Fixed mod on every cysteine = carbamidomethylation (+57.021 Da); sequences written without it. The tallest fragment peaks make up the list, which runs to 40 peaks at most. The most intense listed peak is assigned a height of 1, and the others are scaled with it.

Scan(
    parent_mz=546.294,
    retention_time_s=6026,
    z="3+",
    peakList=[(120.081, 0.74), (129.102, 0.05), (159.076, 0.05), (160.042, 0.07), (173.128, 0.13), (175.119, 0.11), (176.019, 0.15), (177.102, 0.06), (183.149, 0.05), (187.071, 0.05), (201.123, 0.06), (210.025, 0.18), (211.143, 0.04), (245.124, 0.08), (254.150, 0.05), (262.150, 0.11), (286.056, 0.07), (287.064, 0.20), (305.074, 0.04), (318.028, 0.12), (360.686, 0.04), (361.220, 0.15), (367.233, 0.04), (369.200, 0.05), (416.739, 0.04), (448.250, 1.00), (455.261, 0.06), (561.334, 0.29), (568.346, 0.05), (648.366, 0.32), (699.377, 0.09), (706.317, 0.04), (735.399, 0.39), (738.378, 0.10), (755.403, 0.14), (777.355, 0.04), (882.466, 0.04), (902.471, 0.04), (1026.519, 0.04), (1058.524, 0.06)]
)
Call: LPGVSR(+0.98)SGFSSISVSR (very likely)
Modifications: citrullination on R6; Elemental formula: C70H117N21O24; Calculated mass: 1635.8580 Da; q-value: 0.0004; Precursor neutral mass: 1635.860 Da
Fragment assignments: 175.119 [y1]; 262.150 [y2]; 361.220 [y3]; 448.250 [y4]; 561.334 [y5]; 648.366 [y6]; 735.399 [y7]; 882.466 [y8]; 1026.519 [y10]; 211.143 [b2]; 367.233 [b4]; 755.403 [b8]; 902.471 [b9]; 245.124 [y2-NH3]; 738.378 [b8-NH3]; 369.200 [b8-H2O++]; 1058.524 [b11-H2O]; 183.149 [a2]; 173.128 [internal-SI-CO]; 201.123 [internal-SI]; 254.150 [internal-PGV]; 120.081 [Imm-F]

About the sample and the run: Taxonomy: Homo sapiens. The study examines how the respiratory sensitizer phthalic anhydride chemically modifies proteins in a reconstructed human epidermis model. Epidermis samples topically exposed to 13C-labelled phthalic anhydride were analysed by shotgun proteomics to find haptenated residues, alongside a control sample. Digestion of the proteins employed trypsin. Instrument used: Q Exactive HF.